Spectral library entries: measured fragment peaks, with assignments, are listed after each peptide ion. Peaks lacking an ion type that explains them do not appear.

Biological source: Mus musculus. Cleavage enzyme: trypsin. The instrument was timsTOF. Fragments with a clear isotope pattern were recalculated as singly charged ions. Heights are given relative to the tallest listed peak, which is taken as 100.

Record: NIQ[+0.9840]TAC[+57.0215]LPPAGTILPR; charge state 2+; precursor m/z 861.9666
133.043 4 C(cam) immonium
175.119 17 y1
200.139 20 a2
213.086 4 internal Q[+0.9840]T-18
228.134 17 b2
231.096 6 internal Q[+0.9840]T
272.172 14 y2
357.177 5 b3
511.248 6 b5-18
784.358 6 b7-18
824.497 5 y8
921.551 100 y9
1034.638 12 y10
1194.667 20 y11
1265.702 12 y12
1366.749 12 y13
1495.781 4 y14
ID confidence: 0.98

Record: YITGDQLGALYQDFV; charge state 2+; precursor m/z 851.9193
118.086 3 y1
120.081 100 F immonium
136.075 60 Y immonium
143.117 4 internal LG-28
171.113 3 internal LG
197.129 4 internal IT-18
215.139 5 internal IT
235.107 30 internal DF-28
242.150 10 internal QL
244.092 23 internal DQ
249.159 25 a2
263.102 13 internal DF
265.154 22 y2
277.154 15 b2
292.129 21 internal YQ
301.115 3 internal GDQ
378.202 4 b3
391.162 7 internal QDF
402.162 5 internal TGDQ
405.213 8 internal LYQ
407.155 29 internal YQD
490.229 7 y4-18
508.239 4 y4
520.241 6 internal LYQD
660.295 6 b6-18
678.310 7 b6
773.382 5 b7-18
791.395 7 b7
848.414 4 b8
901.434 13 b9-18
919.450 17 b9
1014.524 6 b10-18
1032.536 10 b10
ID confidence: 0.99